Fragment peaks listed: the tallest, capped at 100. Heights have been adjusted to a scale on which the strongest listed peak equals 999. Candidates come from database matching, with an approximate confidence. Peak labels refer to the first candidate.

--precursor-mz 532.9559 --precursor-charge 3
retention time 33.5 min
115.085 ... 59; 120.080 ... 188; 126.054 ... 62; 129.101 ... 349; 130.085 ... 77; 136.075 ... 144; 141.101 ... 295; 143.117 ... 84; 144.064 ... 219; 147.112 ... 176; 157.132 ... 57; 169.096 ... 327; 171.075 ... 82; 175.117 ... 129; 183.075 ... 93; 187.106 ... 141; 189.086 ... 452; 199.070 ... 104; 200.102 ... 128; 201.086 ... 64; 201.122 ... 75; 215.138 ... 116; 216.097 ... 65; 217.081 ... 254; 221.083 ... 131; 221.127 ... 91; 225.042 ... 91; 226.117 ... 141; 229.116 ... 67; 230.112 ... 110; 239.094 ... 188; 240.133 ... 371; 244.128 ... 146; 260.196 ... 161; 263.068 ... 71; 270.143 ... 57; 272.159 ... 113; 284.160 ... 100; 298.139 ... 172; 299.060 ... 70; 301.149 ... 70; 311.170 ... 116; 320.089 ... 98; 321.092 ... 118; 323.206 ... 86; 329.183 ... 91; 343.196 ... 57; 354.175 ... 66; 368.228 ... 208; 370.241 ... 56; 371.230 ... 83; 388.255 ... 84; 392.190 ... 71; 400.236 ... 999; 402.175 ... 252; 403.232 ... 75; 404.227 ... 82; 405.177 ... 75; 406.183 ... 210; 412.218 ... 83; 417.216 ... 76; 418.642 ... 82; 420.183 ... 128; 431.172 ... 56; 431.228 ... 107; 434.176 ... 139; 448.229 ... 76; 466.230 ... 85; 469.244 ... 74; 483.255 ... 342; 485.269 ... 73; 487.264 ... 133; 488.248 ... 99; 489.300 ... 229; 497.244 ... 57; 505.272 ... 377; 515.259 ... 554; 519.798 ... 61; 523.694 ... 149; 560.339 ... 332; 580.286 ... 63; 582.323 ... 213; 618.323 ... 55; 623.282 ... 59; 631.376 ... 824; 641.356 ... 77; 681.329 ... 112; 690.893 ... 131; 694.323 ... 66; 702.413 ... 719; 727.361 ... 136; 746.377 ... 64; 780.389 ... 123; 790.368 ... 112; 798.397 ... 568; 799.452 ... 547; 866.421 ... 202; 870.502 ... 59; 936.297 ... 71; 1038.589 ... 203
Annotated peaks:
- y1, 147.11
- y2, 260.20
- y3, 388.26
- y4, 489.30
- y5, 560.34
- y6, 631.38
- y7, 702.41
- y8, 799.45
- y8++, 400.24
- y9, 870.50
- y11, 1038.59
- y11++, 519.80
- y13++, 641.36
- y14++, 690.89
- b2, 217.08
- b4, 431.17
- b7, 727.36
- b8, 798.40
- b9++, 448.23
- y1-H2O, 129.10
- y1-NH3, 130.09
- y3-H2O, 370.24
- y3-NH3, 371.23
- y5-NH3++, 272.16
- y7-NH3++, 343.20
- b2-H2O, 199.07
- b3-H2O, 298.14
- b8-H2O, 780.39
- a2, 189.09
- int. PA-CO, 141.10
- int. PA, 169.10
- int. TV, 201.12
- int. TQ, 230.11
- int. PAA, 240.13
- int. DK, 244.13
- int. ATQ, 301.15
- int. AAPA, 311.17
- int. KPAA, 368.23
- int. DKPA, 412.22
First choice: DTVDKPAAPAAATQLK (0.99)
Modifications: none; Chemical formula: C69H117N19O24; Error: -3.8 ppm; Matched intensity: 55%; Bonds covered: 13 of 15; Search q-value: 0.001; Source protein: S-layer protein (slp, Q6M088); Protein positions: 326-341; Protein's organism: Methanococcus maripaludis; Neutral mass: 1595.846 Da; Termini: one end was not made by the enzyme

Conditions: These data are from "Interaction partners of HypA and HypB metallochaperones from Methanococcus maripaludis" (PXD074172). The sample material stems from Methanococcus maripaludis. Conditions of this sample: material: Strep-Tactin affinity-purified protein complexes. Proteins were proteolysed with trypsin. Data were collected on Orbitrap Fusion Lumos.